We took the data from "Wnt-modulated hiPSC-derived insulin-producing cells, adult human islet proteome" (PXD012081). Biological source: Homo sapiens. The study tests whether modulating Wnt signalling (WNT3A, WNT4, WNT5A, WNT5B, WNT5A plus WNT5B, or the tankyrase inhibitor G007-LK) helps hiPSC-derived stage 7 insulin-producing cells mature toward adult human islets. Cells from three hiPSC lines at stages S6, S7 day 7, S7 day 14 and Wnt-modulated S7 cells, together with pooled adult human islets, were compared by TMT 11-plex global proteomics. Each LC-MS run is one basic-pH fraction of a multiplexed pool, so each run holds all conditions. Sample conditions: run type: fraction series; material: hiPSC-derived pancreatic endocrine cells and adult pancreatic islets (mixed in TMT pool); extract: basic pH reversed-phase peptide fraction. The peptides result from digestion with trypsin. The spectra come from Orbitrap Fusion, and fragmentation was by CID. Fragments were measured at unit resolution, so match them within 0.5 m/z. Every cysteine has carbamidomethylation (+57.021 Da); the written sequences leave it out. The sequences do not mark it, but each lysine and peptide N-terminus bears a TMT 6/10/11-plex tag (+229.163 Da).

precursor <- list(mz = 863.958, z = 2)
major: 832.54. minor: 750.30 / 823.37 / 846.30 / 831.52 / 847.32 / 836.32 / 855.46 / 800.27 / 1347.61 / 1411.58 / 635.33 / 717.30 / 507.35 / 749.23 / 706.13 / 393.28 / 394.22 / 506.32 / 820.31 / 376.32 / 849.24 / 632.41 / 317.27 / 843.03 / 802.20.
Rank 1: SPEEM(+15.99)YIQQK
Confidence: 0.65
Next best: YQEAQEEIMK, 0.10
More than one peptide fits the precursor and some of the fragments.
Observed mass: 1725.901 Da
Fragment assignments under the best match:
m/z 376.32: y(1)
m/z 632.41: y(3)
m/z 317.27: b(1)